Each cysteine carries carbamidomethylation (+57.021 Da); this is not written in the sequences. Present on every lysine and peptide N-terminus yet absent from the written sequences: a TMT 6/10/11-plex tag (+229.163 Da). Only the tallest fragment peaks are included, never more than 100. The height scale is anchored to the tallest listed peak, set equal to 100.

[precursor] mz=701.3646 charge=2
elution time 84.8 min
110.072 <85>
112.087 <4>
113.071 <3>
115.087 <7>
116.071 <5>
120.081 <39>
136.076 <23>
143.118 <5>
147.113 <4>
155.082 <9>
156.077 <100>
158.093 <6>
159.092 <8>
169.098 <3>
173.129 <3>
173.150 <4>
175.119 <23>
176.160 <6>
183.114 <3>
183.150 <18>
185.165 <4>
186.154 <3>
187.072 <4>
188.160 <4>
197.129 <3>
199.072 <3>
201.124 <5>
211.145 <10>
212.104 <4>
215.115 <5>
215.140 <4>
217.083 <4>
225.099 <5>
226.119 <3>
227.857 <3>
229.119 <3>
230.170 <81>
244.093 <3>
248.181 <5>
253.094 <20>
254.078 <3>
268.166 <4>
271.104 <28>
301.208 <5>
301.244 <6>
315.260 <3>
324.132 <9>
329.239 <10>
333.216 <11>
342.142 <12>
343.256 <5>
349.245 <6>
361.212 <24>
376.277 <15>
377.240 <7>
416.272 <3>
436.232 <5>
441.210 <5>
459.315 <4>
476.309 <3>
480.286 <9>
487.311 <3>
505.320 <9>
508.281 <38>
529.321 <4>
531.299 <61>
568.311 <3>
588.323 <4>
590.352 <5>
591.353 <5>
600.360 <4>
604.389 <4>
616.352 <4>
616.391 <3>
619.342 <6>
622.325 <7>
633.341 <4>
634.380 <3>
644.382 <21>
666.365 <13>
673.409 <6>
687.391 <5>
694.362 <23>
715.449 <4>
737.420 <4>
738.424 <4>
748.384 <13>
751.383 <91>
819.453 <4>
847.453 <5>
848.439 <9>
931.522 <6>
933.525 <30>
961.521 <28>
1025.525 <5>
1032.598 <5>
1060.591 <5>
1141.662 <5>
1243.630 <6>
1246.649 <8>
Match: MFWGPLVADH
Probability correct: 0.99
PTMs: only the fixed ones | Intensity explained: 62% | Bonds covered: 9 of 9 | From protein: Sarcoplasmic calcium-binding protein, isoform C (CBP, M9PHB8) | Position in protein: 289-298
Fragment matches: 156.077: y1; 271.104: y2; 342.142: y3; 441.210: y4; 361.212: b1; 508.281: b2; 694.362: b3; 751.383: b4; 848.439: b5; 961.521: b6; 1060.591: b7; 1246.649: b9; 253.094: y2-H2O; 324.132: y3-H2O; 633.341: y6-H2O; 333.216: a1; 480.286: a2; 666.365: a3; 933.525: a6; 1032.598: a7; 155.082: internal GP; 183.150: internal PL-CO; 187.072: internal AD; 211.145: internal PL; 268.166: internal GPL; 110.072: imm(H); 120.081: imm(F); 159.092: imm(W); 230.170: cleaved tag

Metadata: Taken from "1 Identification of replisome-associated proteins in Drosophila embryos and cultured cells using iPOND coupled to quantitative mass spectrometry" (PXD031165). Species of origin: Drosophila melanogaster. The protease used was trypsin. The fragments were produced by HCD.